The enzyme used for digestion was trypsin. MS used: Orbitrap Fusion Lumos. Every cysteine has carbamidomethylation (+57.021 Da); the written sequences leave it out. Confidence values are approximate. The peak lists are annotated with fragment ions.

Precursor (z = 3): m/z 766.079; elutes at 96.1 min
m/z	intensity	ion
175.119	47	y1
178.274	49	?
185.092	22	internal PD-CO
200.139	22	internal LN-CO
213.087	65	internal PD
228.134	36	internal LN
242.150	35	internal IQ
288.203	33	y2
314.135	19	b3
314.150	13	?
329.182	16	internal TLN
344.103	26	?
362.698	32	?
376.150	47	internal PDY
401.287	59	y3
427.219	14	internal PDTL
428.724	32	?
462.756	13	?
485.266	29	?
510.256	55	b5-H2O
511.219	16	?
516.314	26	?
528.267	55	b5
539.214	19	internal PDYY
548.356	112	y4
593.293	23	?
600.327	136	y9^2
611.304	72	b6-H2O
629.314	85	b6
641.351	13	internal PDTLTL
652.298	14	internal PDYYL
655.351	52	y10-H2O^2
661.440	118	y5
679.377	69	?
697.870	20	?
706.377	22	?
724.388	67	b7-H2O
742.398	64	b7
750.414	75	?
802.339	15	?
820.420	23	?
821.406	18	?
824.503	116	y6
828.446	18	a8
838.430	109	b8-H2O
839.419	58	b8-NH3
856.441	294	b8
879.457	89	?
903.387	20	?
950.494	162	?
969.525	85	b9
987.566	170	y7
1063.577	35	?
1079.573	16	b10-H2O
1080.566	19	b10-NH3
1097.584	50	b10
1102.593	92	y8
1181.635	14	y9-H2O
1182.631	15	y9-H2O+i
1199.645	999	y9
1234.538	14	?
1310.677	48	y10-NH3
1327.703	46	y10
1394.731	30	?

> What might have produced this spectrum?
TPDTLTLNIQPDYYLFLLR
Confidence: firm, 98%
Other possibilities: -
Looks chimeric with: ANCVDEITPSFIAEAYDLLR, charge 3, m/z 766.38; its peaks: y4 516.31, y5 679.38, y6 750.41, b7 802.34, y7 879.46, b8 903.39, y8 950.49, y9 1063.58, b11 1234.54, y12 1394.73